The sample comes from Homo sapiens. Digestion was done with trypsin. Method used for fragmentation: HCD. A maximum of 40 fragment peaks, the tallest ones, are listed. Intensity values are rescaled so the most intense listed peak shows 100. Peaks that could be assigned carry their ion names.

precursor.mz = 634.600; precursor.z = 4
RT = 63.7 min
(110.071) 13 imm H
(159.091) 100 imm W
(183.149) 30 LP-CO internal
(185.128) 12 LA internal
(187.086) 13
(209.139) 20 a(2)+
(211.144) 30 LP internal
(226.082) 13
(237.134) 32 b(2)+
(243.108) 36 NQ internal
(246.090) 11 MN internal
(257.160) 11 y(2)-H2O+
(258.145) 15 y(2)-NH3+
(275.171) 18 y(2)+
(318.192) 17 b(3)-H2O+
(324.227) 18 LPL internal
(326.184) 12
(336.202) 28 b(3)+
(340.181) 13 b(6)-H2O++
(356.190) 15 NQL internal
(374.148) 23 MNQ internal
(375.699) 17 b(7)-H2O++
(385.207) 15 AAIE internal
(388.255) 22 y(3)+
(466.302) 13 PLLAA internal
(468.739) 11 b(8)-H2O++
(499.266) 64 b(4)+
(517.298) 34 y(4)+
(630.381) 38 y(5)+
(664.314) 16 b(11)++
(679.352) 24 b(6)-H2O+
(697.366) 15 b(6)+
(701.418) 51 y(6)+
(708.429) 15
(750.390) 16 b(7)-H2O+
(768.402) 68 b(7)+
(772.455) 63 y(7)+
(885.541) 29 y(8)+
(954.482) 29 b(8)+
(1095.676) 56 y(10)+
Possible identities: {"HVVYPTAWMNQLPLLAAIEIQK": "99%"}
PTMs: none | Calculated mass: 2534.3719 Da | Cleavages seen: 15 of 21 | Protein's organism: Homo sapiens | Measured neutral mass: 2534.371 Da | Order taken from the database: H1-V2, P5-T6, M9-Q11, P13-L14, Q21-K22